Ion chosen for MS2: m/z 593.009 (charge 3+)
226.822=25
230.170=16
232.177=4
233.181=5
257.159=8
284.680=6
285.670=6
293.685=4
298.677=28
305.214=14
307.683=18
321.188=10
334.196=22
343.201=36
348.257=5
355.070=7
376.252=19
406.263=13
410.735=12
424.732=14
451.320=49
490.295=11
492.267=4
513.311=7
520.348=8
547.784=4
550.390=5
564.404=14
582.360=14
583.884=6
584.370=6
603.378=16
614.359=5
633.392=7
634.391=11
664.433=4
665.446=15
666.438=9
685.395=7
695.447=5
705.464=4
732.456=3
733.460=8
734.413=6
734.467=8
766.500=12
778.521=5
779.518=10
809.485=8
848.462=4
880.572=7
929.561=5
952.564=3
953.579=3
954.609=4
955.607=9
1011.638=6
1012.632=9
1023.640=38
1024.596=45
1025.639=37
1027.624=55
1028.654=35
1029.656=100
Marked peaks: y1 451.320 | b4^2 343.201 | b3-H2O^2 298.677 | b4-H2O^2 334.196 | b1 376.252 | b3^2 307.683 | y3 665.446 | y2 564.404 | b5^2 424.732 | whole tag 305.214 | y4 766.500 | b2^2 257.159 | b4 685.395 | b2 513.311 | y5 929.561 | a1 348.257 | b3 614.359 | b7-H2O^2 547.784 | b5 848.462
Assignment: [+304.2071]-AHTAYYTTLK[+304.2071] (confidence 0.99)
Modified residues: a TMTpro tag on the N-terminus and a TMTpro tag on K10
Backbone bonds with an ion: 9 of 9
Taxon: Bdellovibrio bacteriovorus
Observed mass: 1776.005 Da

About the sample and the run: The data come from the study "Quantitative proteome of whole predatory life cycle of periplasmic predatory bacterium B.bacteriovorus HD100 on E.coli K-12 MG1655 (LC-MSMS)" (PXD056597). The biological source of the sample is Bdellovibrio bacteriovorus HD100. Sample conditions: strain: HD100 and K-12 MG1655; material: cell pellet; genotype: wild type; medium: Ca/HEPES buffer. Digestion was done with trypsin. The measurements were made on Orbitrap Fusion Lumos.